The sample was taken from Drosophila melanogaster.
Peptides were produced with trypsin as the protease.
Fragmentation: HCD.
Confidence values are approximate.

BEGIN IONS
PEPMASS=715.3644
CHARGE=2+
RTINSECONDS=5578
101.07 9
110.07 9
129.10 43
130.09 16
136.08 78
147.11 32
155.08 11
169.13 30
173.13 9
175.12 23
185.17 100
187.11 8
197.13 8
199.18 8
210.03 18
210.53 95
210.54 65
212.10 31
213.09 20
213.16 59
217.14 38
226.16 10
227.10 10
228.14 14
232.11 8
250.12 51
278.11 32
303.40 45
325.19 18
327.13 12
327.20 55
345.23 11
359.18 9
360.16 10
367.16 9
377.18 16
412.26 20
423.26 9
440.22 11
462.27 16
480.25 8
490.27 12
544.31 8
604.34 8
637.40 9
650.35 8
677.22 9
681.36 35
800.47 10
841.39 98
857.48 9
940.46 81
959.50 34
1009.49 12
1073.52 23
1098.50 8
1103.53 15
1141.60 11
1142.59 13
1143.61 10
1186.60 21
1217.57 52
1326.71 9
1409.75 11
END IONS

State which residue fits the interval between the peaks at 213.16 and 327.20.
The peaks are 114.04 apart, matching asparagine (N) with residue mass 114.04.

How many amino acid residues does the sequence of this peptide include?
Peptide length = 12 residues.

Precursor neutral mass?
The expression (m/z − 1.00728) × 2 evaluates to 1428.714 Da.

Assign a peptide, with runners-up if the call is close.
{"LVNYVC[+57.0215]GSNYLK": "99%"}

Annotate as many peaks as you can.
a2 (185.17) | y7 (841.39) | y8 (940.46) | immonium Y (136.08) | b2 (213.16) | b3 (327.20) | y10 (1217.57) | int NY-CO (250.12) | y1-H2O (129.10) | y6 (681.36) | int NY (278.11) | y1 (147.11) | y1-NH3 (130.09) | a4 (462.27) | int VNY (377.18) | y9 (1103.53) | b4 (490.27) | y3 (423.26)

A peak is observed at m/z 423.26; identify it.
At m/z 423.26 the ion is y3, which denotes the last 3 residues (YLK), charge 1+.